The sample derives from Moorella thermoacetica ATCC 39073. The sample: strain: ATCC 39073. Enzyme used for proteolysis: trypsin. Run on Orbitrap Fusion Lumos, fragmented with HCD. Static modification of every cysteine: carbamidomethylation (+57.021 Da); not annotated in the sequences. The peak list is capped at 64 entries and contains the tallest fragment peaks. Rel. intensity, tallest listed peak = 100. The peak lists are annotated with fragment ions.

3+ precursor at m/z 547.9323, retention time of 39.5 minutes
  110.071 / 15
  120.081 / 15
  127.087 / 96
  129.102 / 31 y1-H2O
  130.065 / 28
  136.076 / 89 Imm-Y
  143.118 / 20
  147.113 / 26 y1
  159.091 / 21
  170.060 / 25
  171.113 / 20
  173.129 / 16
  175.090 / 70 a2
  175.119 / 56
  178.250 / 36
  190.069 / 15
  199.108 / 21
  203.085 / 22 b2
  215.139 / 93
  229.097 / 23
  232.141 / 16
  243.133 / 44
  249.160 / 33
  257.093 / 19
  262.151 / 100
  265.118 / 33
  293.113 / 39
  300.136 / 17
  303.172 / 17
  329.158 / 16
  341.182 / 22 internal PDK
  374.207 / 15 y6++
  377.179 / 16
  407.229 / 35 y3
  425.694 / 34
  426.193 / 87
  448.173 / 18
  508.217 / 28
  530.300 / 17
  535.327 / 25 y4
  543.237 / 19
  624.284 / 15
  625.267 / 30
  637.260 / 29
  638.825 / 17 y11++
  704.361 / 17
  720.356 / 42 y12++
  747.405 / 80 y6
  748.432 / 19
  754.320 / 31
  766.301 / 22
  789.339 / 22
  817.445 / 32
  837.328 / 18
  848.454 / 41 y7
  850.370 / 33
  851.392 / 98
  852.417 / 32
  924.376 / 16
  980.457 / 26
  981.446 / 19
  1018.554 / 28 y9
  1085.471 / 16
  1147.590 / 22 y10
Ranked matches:
#1 AMYEEGLTPDKPYK - secure
Precursor error: -0.3 ppm; Matched intensity: 27%; Residues whose order the peaks leave open: A1-M2, G6-L7, P9-D10, P12-Y13